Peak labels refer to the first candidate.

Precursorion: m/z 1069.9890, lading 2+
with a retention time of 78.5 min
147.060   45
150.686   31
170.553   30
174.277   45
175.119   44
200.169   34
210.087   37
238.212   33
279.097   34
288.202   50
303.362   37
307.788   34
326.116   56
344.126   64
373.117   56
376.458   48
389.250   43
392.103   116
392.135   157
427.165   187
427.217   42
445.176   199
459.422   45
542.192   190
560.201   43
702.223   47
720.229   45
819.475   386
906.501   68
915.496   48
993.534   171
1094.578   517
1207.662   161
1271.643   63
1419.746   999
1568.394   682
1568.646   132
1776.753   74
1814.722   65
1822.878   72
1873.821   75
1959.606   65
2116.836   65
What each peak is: 175.119 (y1) | 288.202 (y2) | 389.250 (y3) | 819.475 (y7) | 906.501 (y8) | 993.534 (y9) | 1094.578 (y10) | 1207.662 (y11) | 1419.746 (y13) | 344.126 (b3) | 445.176 (b4) | 560.201 (b5) | 720.229 (b6) | 326.116 (b3-H2O) | 427.165 (b4-H2O) | 542.192 (b5-H2O) | 702.223 (b6-H2O) | 373.117 (internal-DC(cam)P) | 427.217 (internal-PDLT)
Putative peptide: C(pyrocam)SITDC(cam)PDLTSSPYGLTLR
How sure: 70%

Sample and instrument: Species: Schistosoma mansoni. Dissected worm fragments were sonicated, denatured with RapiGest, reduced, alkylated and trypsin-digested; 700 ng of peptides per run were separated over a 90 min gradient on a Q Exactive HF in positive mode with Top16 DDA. Recorded for this sample: material: esophageal fragment of adult worm; time: adult, 45 days after mouse infection. Protease: trypsin. The instrument in this experiment was Q Exactive HF.